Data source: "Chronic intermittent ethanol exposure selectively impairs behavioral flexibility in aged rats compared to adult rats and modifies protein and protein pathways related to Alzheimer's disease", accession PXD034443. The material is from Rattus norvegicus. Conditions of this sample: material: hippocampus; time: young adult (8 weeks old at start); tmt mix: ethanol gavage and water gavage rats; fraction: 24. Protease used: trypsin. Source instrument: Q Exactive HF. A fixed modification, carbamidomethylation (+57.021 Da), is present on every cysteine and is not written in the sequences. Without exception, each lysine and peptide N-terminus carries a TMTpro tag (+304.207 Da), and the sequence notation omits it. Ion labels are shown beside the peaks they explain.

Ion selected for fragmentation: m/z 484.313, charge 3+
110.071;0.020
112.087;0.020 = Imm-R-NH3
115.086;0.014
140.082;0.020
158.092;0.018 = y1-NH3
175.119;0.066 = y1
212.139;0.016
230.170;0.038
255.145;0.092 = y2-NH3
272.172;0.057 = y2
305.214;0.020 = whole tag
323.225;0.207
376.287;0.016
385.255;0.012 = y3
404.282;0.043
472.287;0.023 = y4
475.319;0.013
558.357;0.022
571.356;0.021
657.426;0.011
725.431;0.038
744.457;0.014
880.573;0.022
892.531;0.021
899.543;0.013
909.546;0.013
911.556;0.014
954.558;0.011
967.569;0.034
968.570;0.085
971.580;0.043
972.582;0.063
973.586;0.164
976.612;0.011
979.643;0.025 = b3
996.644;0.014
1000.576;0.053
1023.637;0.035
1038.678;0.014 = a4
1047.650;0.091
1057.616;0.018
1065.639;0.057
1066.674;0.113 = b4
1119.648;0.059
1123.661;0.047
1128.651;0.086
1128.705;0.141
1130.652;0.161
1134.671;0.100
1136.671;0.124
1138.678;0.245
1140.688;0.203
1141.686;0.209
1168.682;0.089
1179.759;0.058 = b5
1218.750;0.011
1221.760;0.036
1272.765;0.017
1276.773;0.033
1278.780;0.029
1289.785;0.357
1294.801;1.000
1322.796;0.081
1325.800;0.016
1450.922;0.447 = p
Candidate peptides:
  KELSLPR (fairly confident)
Mods: only the fixed ones | Formula: C53[13C]14H117N13[15N]4O17 | Calculated mass: 1449.9164 Da | Bonds covered: 4 of 6 | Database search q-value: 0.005 | Precursor neutral mass: 1449.917 Da